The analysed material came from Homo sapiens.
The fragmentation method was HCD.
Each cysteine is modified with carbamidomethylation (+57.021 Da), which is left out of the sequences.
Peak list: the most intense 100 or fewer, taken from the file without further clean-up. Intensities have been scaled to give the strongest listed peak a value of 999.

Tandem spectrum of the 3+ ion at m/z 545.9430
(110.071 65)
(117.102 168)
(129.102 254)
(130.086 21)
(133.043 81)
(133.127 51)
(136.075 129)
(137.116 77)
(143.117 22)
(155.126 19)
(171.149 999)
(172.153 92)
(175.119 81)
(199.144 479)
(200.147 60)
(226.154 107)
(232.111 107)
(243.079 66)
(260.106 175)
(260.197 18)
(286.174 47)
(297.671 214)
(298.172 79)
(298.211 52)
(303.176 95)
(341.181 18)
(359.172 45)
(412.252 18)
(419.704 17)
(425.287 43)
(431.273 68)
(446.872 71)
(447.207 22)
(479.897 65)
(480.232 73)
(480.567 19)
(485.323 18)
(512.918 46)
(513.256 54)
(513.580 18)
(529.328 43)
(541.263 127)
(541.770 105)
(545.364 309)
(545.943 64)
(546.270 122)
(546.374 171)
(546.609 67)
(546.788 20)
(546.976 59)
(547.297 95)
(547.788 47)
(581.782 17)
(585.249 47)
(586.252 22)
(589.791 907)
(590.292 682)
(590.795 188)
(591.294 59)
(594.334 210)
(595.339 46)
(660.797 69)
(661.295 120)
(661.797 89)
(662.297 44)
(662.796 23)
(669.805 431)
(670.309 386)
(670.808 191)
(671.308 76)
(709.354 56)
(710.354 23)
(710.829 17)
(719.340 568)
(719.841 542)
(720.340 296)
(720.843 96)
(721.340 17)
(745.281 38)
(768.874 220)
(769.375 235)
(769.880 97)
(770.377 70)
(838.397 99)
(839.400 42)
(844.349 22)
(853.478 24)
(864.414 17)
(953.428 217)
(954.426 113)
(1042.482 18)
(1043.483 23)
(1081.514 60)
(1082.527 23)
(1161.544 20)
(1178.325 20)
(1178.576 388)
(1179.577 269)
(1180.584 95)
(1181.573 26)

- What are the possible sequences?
  VVVCPKDEDYKQR (confident)

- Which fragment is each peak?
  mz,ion
171.149,a2
589.791,y9++
590.292,y9++ 13C
719.340,y11++
719.841,y11++ 13C
199.144,b2
669.805,y10++
1178.576,y9
670.309,y10++ 13C
720.340,y11++ 13C2
1179.577,y9 13C
769.375,y12++ 13C
768.874,y12++
953.428,y7
297.671,y4++
594.334,y4
670.808,y10++ 13C2
590.795,y9++ 13C2
260.106,VC internal
136.075,imm Y
541.263,y8++
661.295,y10-NH3++
954.426,y7 13C
226.154,PK internal
232.111,VC-CO internal
541.770,y8++ 13C
838.397,y6
769.880,y12++ 13C2
720.843,y11++ 13C3
1180.584,y9 13C2
303.176,y2
172.153,a2 13C
661.797,y10-NH3++ 13C
133.043,imm C(cam)
175.119,y1
298.172,y4++ 13C
671.308,y10++ 13C3
480.232,y11+++ 13C
446.872,y10+++
770.377,y12++ 13C3
660.797,y10-H2O++
431.273,y3
479.897,y11+++
545.943,parent+++
1081.514,y8
200.147,b2 13C
591.294,y9++ 13C3
709.354,y5
513.256,y12+++ 13C
298.211,b3
585.249,PKDED internal
595.339,y4 13C
512.918,y12+++
359.172,VVC internal
662.297,y10-NH3++ 13C2
839.400,y6 13C
710.354,y5 13C
662.796,y10-NH3++ 13C3
1043.483,b9 13C
586.252,PKDED internal 13C
447.207,y10+++ 13C
1161.544,y9-NH3
480.567,y11+++ 13C2
1042.482,b9
341.181,PKD internal
419.704,y6++
710.829,y11-NH3++